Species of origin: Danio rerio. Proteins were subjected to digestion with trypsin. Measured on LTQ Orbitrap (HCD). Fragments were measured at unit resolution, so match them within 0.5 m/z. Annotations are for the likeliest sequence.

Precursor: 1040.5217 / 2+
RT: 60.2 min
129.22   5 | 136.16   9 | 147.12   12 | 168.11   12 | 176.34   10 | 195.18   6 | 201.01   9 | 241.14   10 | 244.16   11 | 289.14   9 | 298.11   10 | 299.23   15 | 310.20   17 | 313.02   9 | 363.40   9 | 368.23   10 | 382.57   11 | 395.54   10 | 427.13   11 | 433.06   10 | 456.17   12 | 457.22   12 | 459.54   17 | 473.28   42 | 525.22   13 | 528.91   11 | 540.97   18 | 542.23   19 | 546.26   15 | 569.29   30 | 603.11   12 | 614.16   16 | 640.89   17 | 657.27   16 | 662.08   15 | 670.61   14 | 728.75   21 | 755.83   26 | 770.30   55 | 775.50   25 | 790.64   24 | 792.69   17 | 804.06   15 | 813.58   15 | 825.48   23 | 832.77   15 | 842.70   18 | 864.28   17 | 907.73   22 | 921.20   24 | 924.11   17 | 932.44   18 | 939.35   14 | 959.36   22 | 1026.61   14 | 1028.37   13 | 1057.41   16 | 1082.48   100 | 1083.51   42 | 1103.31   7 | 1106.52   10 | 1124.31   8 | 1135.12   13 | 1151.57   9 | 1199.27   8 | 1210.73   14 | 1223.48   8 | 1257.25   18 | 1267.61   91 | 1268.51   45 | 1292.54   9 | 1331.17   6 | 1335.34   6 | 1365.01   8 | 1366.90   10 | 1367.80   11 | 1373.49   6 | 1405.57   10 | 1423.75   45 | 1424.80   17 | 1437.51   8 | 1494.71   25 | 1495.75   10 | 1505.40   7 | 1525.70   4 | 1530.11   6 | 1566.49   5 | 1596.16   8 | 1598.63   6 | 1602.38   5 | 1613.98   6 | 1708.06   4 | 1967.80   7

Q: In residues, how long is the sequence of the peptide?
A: A total of 20 residues.

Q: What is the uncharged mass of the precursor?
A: The expression (m/z − 1.00728) × 2 evaluates to 2079.029 Da.

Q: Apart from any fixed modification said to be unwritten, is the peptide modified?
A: Modifications to report: none.

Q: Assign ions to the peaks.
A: 147.12 -> y1, 310.20 -> y2, 473.28 -> y3, 770.30 -> y6, 1082.48 -> y9, 1210.73 -> y10, 1267.61 -> y11, 1423.75 -> y13, 1494.71 -> y14, 201.01 -> b2, 657.27 -> b7, 129.22 -> y1-H2O, 456.17 -> y3-NH3, 569.29 -> b6-NH3, 1292.54 -> b14-H2O, 244.16 -> a3, 136.16 -> imm Y, 1083.51 -> y9 13C, 1268.51 -> y11 13C, 1424.80 -> y13 13C, 1495.75 -> y14 13C

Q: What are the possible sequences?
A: LSAENAAGVGQPSQPTVYYK (confident)

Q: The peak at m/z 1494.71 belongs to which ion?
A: At m/z 1494.71: y14, corresponding to the last 14 residues (AGVGQPSQPTVYYK), charge 1+.

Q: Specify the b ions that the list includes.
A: b2 and b7.